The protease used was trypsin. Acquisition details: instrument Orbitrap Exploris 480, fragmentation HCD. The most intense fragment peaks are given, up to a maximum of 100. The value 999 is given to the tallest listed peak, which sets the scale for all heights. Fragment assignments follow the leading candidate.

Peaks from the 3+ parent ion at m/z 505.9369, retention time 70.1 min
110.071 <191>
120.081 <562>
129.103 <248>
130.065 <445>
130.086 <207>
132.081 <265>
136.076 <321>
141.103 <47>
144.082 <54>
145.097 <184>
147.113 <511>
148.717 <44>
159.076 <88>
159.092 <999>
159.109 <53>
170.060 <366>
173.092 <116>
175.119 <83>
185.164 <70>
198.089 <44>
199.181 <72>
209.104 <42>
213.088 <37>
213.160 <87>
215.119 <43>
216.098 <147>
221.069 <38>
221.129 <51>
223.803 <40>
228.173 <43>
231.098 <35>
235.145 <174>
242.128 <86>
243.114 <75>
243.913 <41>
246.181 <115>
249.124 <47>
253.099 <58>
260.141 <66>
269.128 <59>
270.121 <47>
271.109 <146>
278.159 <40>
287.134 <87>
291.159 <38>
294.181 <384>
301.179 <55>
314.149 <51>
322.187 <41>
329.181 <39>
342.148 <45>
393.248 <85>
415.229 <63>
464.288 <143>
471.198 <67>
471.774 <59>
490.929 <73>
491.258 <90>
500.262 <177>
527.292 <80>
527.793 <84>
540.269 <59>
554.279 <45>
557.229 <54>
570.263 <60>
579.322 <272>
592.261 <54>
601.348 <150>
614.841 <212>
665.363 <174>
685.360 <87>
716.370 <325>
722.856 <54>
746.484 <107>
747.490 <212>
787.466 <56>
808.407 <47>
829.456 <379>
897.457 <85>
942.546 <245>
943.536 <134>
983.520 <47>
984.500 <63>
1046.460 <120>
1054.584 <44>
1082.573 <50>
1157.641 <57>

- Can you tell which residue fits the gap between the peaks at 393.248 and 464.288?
  The distance between the peaks is 71.040, which fits the residue mass of alanine (A), 71.037.

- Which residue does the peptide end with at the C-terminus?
  That is lysine (K).

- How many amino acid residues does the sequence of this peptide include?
  Peptide length = 13 residues.

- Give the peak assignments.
  y1 147.113
y2 246.181
y3 393.248
y4 464.288
y5 601.348
y5^2 301.179
y6 716.370
y7 829.456
y7^2 415.229
y8 942.546
y8^2 471.774
y10 1157.641
y10^2 579.322
y11^2 614.841
y12^2 665.363
b12^2 685.360
y1-H2O 129.103
y1-NH3 130.086
y2-H2O 228.173
y9-NH3^2 527.292
b2-H2O 270.121
b5-NH3 557.229
b8-H2O 897.457
a2 260.141
prec-NH3^3 500.262
internal TA-CO 145.097
internal AS 159.076
internal TA 173.092
internal SQ-H2O 198.089
internal HA 209.104
internal SQ 216.098
internal ASQ-H2O 269.128
internal ASQ 287.134
internal SQL 329.181
internal DHAF 471.198
immonium H 110.071
immonium F 120.081
immonium W 159.092
y9-NH3^2 isotope 527.793

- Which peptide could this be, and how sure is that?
  WTASQLLDHAFVK, probability 0.99

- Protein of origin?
  Mitogen-activated protein kinase kinase kinase 4 (Map3k4, O08648), residues 1579 to 1591 (other genes whose proteins hold it: 1).

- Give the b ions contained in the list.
  b12.

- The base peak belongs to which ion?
  The peak at m/z 159.092 is immonium W: the immonium ion of tryptophan.